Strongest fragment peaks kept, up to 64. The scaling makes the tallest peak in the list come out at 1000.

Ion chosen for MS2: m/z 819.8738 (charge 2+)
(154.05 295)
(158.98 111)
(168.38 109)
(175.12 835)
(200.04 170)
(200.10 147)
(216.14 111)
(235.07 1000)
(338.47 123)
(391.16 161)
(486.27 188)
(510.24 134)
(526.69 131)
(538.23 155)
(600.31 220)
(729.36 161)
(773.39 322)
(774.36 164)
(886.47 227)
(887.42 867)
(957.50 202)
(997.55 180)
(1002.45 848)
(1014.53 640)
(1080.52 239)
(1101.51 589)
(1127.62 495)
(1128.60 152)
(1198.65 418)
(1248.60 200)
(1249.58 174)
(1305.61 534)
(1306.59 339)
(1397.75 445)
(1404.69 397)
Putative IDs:
1. SM[Oxidation]VGFVDGTENPVDR (prob. 99%)
Theoretical neutral mass: 1637.7355 Da
Precursor error: -1.5 ppm
Intensity explained: 55%
Bond coverage: 10 of 14
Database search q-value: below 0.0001
Source protein: Dyp-type peroxidase (Rmet_5572, Q1LBP5)
Residues: 145-159
Observed mass: 1637.733 Da
Fragment matches: 175.12: y1 +R, 486.27: y4 +PVD, 600.31: y5 +N, 729.36: y6 +E, 887.42: y8 +GT, 1002.45: y9 +D, 1101.51: y10 +V, 1248.60: y11 +F, 1305.61: y12 +G, 1404.69: y13 +V, 235.07: b2 +SM[Oxidation], 391.16: b4 +VG, 538.23: b5 +F, 510.24: a5
Another precursor seems to contribute: KLAQALGALGVQQGER (2+), giving 773.39: y7, 886.47: y8, 1014.53: y10, 1127.62: y11, 1198.65: y12, 1397.75: y14

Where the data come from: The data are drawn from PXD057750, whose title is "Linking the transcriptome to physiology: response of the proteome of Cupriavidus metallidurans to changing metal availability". The sample was taken from Cupriavidus metallidurans CH34. Digestion protease: trypsin. Acquisition details: instrument Orbitrap Exploris 480, fragmentation HCD.